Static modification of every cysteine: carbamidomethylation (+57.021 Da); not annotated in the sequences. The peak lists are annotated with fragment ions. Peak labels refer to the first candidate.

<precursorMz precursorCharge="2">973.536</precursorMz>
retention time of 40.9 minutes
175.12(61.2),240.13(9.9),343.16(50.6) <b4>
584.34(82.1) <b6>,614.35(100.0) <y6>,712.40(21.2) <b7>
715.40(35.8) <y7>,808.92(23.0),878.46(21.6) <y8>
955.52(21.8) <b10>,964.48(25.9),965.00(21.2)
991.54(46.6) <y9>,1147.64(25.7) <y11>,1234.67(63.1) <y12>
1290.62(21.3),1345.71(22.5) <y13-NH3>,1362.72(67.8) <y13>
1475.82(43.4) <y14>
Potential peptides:
1. AAAEKIQSGVLYTPAEAVK	very high, 99%
Modifications: none | Chemical formula: C87H144N22O28 | Matched intensity: 79% | Bond coverage: 9 of 18 | Precursor neutral mass: 1945.057 Da | Order not fixed by the main ion series: A1-E4, G9-V10, P14-K19

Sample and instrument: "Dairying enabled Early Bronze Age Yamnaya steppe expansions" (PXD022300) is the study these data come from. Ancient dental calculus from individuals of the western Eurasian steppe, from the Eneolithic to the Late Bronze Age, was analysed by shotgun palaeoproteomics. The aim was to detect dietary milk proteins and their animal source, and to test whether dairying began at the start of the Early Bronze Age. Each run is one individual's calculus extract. Conditions of this sample: organism: Homo sapiens; material: dental calculus (ancient). Proteins were digested with trypsin. Analysis was carried out on Q Exactive HF.